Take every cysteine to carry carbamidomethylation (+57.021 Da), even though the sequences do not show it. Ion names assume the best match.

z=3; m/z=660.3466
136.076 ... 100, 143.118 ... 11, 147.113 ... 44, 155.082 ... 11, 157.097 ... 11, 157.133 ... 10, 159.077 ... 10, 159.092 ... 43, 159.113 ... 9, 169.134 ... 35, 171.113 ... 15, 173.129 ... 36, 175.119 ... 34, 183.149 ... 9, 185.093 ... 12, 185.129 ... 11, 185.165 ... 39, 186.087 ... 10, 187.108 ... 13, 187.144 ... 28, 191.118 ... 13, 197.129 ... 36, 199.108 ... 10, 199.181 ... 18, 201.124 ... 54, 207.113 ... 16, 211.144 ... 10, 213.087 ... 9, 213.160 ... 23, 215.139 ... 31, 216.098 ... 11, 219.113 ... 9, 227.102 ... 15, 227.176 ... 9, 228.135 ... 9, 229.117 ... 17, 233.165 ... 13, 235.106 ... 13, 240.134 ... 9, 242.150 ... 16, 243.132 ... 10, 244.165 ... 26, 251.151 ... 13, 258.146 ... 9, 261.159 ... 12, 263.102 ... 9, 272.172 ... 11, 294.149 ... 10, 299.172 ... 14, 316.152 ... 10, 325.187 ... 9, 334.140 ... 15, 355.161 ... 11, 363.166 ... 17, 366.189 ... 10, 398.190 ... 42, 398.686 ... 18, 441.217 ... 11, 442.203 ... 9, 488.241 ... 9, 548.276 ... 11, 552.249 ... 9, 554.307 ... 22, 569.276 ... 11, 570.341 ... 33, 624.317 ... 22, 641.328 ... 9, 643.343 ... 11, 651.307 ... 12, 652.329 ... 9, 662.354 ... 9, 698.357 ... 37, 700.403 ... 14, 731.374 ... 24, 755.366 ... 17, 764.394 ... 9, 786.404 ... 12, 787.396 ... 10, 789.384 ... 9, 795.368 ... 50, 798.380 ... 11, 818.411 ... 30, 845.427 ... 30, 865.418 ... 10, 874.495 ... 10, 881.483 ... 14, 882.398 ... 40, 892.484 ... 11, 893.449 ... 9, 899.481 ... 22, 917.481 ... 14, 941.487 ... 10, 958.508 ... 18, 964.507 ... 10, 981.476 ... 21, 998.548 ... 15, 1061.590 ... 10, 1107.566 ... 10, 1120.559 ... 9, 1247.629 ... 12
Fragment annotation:
m/z 147.11: y(1) +K
m/z 294.15: y(2) +M(ox)
m/z 441.22: y(3) +F
m/z 569.28: y(4) +Q
m/z 795.37: y(6) +PE
m/z 398.19: y(6) 2+
m/z 882.40: y(7) +S
m/z 981.48: y(8) +V
m/z 213.16: b(2) +VL
m/z 899.48: b(9)
m/z 998.55: b(10) +V
m/z 552.25: y(4)-NH3
m/z 731.37: y(6)-CH4SO
m/z 366.19: y(6)-CH4SO 2+
m/z 818.41: y(7)-CH4SO
m/z 881.48: b(9)-H2O
m/z 185.17: a(2)
Peptide call: VLGQLTETGVVSPEQFM(ox)K - secure, 99%
Formula: C87H143N21O29S
Calculated monoisotopic mass: 1978.0081 Da
Precursor mass error: +5.0 ppm
Bonds covered: 9 of 17
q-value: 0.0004
Protein match: Glucosamine 6-phosphate N-acetyltransferase (GNPNAT1, Q96EK6)
Stretches of unproven order: V1-L2, G3-G9, P13-E14

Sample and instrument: Taxonomy: Homo sapiens. Proteolysis was carried out with trypsin. Mass spectrometer: Q Exactive Plus. Fragmentation method: HCD.